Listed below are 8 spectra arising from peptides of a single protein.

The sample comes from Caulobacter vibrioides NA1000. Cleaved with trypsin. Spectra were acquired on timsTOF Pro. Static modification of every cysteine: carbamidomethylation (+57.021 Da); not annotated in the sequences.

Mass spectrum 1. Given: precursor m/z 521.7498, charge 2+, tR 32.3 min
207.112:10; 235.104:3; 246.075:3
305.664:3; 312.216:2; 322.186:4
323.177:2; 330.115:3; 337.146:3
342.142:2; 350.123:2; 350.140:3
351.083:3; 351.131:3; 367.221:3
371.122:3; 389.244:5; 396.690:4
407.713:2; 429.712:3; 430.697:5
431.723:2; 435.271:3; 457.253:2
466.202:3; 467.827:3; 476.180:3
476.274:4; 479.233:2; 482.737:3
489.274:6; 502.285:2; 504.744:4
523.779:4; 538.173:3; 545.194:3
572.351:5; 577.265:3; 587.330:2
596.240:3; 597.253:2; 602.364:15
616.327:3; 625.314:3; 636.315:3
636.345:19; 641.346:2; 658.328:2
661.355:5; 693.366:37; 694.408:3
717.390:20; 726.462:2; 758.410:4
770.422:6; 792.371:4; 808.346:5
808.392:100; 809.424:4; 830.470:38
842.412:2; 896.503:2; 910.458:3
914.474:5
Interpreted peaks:
322.186 → y2
435.271 → y3
636.345 → y5
693.366 → y6
808.392 → y7
235.104 → b2
207.112 → a2
Peptide matches:
#1 SFDGNSLFR	98%

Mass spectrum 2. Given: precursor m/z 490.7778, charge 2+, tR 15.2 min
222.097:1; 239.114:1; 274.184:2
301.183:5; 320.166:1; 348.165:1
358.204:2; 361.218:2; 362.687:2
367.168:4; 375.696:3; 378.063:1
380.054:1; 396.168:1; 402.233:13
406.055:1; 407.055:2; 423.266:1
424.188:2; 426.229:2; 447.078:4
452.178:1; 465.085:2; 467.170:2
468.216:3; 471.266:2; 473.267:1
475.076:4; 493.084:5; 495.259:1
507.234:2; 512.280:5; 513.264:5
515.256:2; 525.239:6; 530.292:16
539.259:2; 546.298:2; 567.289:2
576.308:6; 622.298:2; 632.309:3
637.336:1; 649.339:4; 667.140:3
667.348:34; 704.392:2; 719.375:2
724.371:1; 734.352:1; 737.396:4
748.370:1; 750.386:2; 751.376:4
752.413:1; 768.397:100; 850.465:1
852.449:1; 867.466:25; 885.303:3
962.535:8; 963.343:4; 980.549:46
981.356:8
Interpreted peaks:
301.183 → y3
402.233 → y4
530.292 → y5
667.348 → y6
768.397 → y7
867.466 → y8
737.396 → b7
512.280 → y5-H2O
513.264 → y5-NH3
649.339 → y6-H2O
750.386 → y7-H2O
751.376 → y7-NH3
375.696 → y7-H2O^2
719.375 → b7-H2O
980.549 → precursor
239.114 → internal-TH
468.216 → internal-THQT
Peptide matches:
#1 LVTHQTGPK	99%

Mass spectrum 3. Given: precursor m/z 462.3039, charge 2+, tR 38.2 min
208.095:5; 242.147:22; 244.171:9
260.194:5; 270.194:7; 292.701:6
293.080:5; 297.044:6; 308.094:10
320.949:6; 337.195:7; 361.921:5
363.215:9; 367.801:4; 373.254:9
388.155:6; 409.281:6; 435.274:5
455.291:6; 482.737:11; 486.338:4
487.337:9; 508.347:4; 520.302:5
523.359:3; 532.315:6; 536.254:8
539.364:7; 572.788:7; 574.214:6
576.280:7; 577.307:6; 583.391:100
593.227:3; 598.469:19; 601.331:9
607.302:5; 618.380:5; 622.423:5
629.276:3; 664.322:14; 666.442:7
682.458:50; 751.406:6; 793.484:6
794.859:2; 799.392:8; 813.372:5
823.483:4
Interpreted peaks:
373.254 → y3
486.338 → y4
583.391 → y5
682.458 → y6
242.147 → b2
793.484 → y7-NH3
409.281 → internal-VPLV
Peptide matches:
#1 LQVPLVVR	98%

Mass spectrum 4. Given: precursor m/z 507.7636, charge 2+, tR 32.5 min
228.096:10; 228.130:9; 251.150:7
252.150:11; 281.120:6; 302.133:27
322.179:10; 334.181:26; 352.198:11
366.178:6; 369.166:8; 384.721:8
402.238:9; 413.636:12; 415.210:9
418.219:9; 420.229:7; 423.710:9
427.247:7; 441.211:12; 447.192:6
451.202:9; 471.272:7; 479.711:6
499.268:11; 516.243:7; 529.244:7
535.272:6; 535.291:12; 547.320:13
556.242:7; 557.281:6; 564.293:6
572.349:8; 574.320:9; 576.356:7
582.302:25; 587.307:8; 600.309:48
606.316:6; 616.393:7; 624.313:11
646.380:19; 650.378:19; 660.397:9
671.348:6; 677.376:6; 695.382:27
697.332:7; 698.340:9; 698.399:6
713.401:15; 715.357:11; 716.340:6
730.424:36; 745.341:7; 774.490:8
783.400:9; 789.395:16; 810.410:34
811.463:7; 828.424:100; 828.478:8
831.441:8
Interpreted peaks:
302.133 → y3
251.150 → b2
352.198 → b3
499.268 → b4
600.309 → b5
713.401 → b6
828.424 → b7
334.181 → b3-H2O
582.302 → b5-H2O
695.382 → b6-H2O
810.410 → b7-H2O
471.272 → a4
Peptide matches:
#1 IHTFTIDPA	98%

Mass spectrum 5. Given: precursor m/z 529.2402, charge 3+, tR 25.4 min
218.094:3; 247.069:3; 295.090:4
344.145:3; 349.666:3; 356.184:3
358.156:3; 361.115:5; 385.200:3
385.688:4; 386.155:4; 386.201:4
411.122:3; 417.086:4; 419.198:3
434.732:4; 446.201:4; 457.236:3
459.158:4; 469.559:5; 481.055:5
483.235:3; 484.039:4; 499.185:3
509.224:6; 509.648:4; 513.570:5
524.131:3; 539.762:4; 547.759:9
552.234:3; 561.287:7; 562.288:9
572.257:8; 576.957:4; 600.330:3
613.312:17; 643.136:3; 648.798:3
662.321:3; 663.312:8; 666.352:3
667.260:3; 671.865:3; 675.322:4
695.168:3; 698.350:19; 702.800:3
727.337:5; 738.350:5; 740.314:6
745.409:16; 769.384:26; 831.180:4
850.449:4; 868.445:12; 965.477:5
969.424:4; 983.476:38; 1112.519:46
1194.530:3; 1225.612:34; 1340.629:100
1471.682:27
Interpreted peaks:
561.287 → y5
698.350 → y6
769.384 → y7
385.200 → y7^2
868.445 → y8
434.732 → y8^2
983.476 → y9
1112.519 → y10
1225.612 → y11
613.312 → y11^2
1340.629 → y12
1471.682 → y13
361.115 → b4
356.184 → y3-NH3
457.236 → y4-NH3
850.449 → y8-H2O
965.477 → y9-H2O
483.235 → y9-H2O^2
547.759 → y10-H2O^2
727.337 → y13-H2O^2
218.094 → a3
344.145 → internal-EDV
Peptide matches:
#1 GGMDIEDVAHSTPEK	99%

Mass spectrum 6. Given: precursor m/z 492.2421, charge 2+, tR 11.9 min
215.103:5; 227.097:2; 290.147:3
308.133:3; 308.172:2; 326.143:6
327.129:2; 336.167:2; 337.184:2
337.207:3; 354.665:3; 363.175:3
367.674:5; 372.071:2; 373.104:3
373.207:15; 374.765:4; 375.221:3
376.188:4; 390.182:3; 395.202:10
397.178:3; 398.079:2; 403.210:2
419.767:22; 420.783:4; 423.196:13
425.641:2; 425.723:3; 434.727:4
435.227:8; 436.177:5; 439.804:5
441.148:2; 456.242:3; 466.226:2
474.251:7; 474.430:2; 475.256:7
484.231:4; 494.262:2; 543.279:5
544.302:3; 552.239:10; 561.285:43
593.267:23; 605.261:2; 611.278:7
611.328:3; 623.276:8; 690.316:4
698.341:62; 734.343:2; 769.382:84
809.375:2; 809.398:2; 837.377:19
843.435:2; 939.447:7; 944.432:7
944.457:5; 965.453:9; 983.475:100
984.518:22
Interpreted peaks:
373.207 → y3
474.251 → y4
561.285 → y5
698.341 → y6
769.382 → y7
434.727 → y8^2
215.103 → b2
423.196 → b4
611.278 → b6
354.665 → b7^2
837.377 → b8
456.242 → y4-H2O
543.279 → y5-H2O
376.188 → y7-H2O^2
425.723 → y8-H2O^2
593.267 → b6-H2O
690.316 → b7-H2O
395.202 → a4
809.375 → a8
983.475 → precursor
308.133 → internal-HST-H2O
308.172 → internal-VAH
326.143 → internal-HST
397.178 → internal-AHST
Peptide matches:
#1 DVAHSTPEK	99%

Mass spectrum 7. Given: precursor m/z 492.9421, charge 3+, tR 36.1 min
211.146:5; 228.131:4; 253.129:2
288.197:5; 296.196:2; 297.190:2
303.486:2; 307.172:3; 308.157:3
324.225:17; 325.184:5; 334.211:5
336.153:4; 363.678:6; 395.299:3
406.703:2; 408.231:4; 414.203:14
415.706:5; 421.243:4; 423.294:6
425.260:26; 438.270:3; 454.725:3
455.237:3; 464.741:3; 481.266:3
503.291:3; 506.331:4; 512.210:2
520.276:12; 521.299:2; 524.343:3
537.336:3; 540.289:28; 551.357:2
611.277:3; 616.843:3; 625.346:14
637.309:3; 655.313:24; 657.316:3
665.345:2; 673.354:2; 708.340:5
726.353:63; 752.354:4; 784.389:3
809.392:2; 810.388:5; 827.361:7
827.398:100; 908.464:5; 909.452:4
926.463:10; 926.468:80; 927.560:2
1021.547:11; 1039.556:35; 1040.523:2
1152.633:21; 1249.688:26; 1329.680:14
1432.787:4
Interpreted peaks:
425.260 → y3
540.289 → y4
655.313 → y5
726.353 → y6
363.678 → y6^2
827.398 → y7
414.203 → y7^2
926.468 → y8
1039.556 → y9
520.276 → y9^2
1152.633 → y10
1249.688 → y11
625.346 → y11^2
228.131 → b2
325.184 → b3
438.270 → b4
551.357 → b5
408.231 → y3-NH3
637.309 → y5-H2O
708.340 → y6-H2O
809.392 → y7-H2O
908.464 → y8-H2O
909.452 → y8-NH3
454.725 → y8-H2O^2
1021.547 → y9-H2O
616.843 → y11-NH3^2
673.354 → y12-H2O^2
307.172 → b3-H2O
308.157 → b3-NH3
421.243 → b4-NH3
297.190 → a3
324.225 → internal-PLI
423.294 → internal-PLIV
524.343 → internal-PLIVT
Peptide matches:
#1 INPLIVTADDHLR	99%

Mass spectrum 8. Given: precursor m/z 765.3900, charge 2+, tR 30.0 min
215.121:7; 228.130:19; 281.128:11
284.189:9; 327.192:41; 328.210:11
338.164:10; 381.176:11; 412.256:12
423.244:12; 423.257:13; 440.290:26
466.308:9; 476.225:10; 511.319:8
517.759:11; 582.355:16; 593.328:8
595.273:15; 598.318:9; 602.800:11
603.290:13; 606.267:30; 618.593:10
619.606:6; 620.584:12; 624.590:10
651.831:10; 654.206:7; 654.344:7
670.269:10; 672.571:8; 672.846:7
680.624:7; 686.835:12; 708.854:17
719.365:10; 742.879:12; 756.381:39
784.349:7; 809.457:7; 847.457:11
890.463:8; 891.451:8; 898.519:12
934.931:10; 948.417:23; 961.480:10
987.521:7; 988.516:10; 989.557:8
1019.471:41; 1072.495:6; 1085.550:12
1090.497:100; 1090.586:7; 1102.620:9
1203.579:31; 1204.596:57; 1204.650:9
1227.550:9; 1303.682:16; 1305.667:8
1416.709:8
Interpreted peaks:
606.267 → y6
719.365 → y7
948.417 → y9
1019.471 → y10
1090.497 → y11
1203.579 → y12
651.831 → y13^2
1416.709 → y14
708.854 → y14^2
440.290 → b4
511.319 → b5
582.355 → b6
1072.495 → y11-H2O
423.257 → b4-NH3
756.381 → precursor-H2O^2
Peptide matches:
#1 LNVIAANDLSDGAEK	99%

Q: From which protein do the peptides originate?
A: Succinate--CoA ligase [ADP-forming] subunit beta (sucC, B8GYZ1).

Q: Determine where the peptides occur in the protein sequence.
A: LVTHQTGPK (91-99), GGMDIEDVAHSTPEK (139-153), DVAHSTPEK (145-153), IHTFTIDPA (154-162), INPLIVTADDHLR (208-220), SFDGNSLFR (227-235), LQVPLVVR (351-358), LNVIAANDLSDGAEK (376-390).

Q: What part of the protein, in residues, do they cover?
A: 78 of 399 amino acid residues (20%).